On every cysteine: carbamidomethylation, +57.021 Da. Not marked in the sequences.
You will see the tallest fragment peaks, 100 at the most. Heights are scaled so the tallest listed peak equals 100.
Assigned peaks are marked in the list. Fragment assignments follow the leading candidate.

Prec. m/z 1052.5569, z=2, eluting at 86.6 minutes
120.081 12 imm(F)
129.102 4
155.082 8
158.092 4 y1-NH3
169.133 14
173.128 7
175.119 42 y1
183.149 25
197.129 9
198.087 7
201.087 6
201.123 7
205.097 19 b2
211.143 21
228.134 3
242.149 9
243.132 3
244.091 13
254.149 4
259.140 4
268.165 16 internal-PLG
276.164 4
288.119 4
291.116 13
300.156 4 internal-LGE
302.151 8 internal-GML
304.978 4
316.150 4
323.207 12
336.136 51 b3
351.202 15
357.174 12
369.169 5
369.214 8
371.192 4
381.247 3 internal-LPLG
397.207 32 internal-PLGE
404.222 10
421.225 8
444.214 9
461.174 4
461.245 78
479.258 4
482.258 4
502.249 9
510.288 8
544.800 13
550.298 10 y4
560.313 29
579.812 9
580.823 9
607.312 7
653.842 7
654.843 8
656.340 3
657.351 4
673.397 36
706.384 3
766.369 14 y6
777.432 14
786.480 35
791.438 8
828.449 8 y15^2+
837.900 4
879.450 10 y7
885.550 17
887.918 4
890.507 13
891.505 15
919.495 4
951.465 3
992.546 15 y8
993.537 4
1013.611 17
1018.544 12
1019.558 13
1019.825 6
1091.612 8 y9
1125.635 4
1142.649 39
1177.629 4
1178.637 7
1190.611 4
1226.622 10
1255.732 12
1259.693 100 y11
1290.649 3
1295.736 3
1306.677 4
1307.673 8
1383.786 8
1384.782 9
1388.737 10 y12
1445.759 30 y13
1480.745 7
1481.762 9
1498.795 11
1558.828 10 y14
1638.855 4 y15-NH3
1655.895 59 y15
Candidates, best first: {"FGMLPLGEPAVLISEFLDR": "99%"}
Chemical formula: C98H154N22O27S
Matched intensity: 37%
Backbone bonds with an ion: 13 of 18
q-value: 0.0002
Source protein: Zinc finger C3HC-type protein 1 (Zc3hc1, Q80YV2)
Protein's organism: Mus musculus
Precursor neutral mass: 2103.099 Da
Order taken from the database: F1-G2, P9-A10, S14-E15, F16-D18

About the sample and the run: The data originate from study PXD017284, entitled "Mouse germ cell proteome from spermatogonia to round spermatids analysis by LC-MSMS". Species of origin: Mus musculus. Sample conditions: material: male germ cells; fraction: fraction 4. Digestion was done with trypsin. How were the spectra acquired? On Q Exactive HF, using HCD.